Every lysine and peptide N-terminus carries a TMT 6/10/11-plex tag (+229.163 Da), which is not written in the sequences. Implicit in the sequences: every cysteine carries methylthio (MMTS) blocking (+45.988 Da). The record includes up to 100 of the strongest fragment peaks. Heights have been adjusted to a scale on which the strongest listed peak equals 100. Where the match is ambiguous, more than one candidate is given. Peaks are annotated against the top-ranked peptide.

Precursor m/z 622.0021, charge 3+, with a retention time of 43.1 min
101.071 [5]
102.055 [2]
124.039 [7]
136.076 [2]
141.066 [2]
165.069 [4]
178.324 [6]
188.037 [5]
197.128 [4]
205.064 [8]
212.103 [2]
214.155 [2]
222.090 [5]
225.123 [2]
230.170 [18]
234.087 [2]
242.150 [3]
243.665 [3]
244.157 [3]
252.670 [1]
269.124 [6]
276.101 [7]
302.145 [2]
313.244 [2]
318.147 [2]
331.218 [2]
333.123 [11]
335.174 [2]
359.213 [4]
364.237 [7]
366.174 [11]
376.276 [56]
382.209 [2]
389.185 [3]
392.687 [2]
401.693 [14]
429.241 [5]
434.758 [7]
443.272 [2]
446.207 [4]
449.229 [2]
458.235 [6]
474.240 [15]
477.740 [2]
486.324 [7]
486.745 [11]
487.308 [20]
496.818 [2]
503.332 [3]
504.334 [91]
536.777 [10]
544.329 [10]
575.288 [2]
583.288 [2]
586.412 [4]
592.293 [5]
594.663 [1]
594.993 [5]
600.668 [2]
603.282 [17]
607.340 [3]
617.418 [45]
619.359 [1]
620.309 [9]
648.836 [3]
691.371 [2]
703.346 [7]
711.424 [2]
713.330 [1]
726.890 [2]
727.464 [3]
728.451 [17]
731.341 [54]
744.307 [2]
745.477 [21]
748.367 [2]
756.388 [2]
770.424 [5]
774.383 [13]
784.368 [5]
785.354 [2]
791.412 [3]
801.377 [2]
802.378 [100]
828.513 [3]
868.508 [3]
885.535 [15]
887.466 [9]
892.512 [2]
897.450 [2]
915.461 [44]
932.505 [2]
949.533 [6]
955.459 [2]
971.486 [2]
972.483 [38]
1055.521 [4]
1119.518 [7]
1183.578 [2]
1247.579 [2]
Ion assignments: 101.071 is immonium Q, 102.055 is immonium E, 205.064 is int. GM(ox), 214.155 is int. QL-28, 230.170 is intact tag, 242.150 is int. QL, 244.157 is y2-17(2+), 252.670 is y2(2+), 276.101 is int. M(ox)Q, 318.147 is int. LGM(ox), 331.218 is a1, 333.123 is int. GM(ox)Q, 359.213 is b1, 376.276 is y1, 389.185 is int. M(ox)QL, 446.207 is int. LGM(ox)Q, 474.240 is b2, 486.324 is y2-18, 487.308 is y2-17, 504.334 is y2, 575.288 is a3, 600.668 is prec-64(3+), 603.282 is b3, 617.418 is y3, 703.346 is a4, 713.330 is b4-18, 727.464 is y4-18, 728.451 is y4-17, 731.341 is b4, 745.477 is y4, 774.383 is a5, 784.368 is b5-18, 785.354 is b5-17, 802.378 is b5, 828.513 is y5-64, 885.535 is y6-64, 887.466 is a6, 892.512 is y5, 897.450 is b6-18, 915.461 is b6, 932.505 is y6-17, 949.533 is y6, 955.459 is b7-17, 972.483 is b7, 1055.521 is b8-64, 1119.518 is b8, 1183.578 is b9-64, 1247.579 is b9
Rank 1: EDEQALGM(ox)QLQK
Confidence: 0.99
Chemical formula: C73[13C]8H136N18[15N]2O27S
Explained intensity: 77%
Order taken from the database: none

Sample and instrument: The biological material was derived from Mus musculus. The peptides come from proteins digested with trypsin. Data acquired on Orbitrap Fusion Lumos.